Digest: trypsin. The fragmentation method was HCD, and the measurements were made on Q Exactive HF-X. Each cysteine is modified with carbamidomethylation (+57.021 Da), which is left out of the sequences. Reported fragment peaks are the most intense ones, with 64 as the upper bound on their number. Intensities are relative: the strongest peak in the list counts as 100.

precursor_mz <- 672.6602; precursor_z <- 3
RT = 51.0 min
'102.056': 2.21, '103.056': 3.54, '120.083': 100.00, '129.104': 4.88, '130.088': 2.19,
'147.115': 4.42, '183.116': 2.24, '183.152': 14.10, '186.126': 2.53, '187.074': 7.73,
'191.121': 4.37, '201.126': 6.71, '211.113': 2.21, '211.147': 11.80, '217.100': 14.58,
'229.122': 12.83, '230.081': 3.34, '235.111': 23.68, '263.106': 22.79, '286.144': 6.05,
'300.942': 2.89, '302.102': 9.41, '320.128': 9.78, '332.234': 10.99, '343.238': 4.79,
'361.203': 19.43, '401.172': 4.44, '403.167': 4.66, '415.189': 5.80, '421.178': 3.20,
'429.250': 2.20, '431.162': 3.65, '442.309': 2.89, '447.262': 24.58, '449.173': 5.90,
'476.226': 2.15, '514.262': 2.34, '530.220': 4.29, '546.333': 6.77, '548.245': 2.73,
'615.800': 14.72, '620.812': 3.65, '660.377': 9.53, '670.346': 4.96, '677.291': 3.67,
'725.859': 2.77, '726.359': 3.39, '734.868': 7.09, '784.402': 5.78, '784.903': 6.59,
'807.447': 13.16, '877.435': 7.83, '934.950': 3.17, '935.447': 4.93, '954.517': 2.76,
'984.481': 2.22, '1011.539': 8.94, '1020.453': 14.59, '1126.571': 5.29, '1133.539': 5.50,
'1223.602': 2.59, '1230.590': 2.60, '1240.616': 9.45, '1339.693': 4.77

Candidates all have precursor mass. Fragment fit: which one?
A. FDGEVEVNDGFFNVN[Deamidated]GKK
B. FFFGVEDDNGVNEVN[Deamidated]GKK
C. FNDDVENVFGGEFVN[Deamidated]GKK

Final answer: A, FDGEVEVNDGFFNVN[Deamidated]GKK. The number of matched b and y ions is 21 for A, 5 for B and 5 for C.

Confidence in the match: 99%
Peak identities:
* 102.056 = imm E
* 120.083 = imm F
* 129.104 = y1-H2O
* 130.088 = y1-NH3
* 147.115 = y1
* 186.126 = int(GK)
* 187.074 = int(GE)
* 201.126 = int(EV-CO)
* 229.122 = int(EV)
* 230.081 = int(ND)
* 235.111 = a2
* 263.106 = b2
* 286.144 = int(GEV)
* 302.102 = int(DGE)
* 320.128 = b3
* 332.234 = y3
* 401.172 = int(DGEV)
* 415.189 = int(GEVE)
* 421.178 = a4
* 429.250 = y4-H2O
* 431.162 = b4-H2O
* 447.262 = y4
* 449.173 = b4
* 546.333 = y5
* 548.245 = b5
* 620.812 = y11++
* 660.377 = y6
* 670.346 = y12++
* 677.291 = b6
* 725.859 = y13-H2O++
* 726.359 = y13-NH3++
* 734.868 = y13++
* 784.402 = y14++
* 784.903 = y14++ iso1
* 807.447 = y7
* 877.435 = y16++
* 934.950 = y17++
* 935.447 = y17++ iso1
* 954.517 = y8
* 1011.539 = y9
* 1126.571 = y10
* 1240.616 = y11
* 1339.693 = y12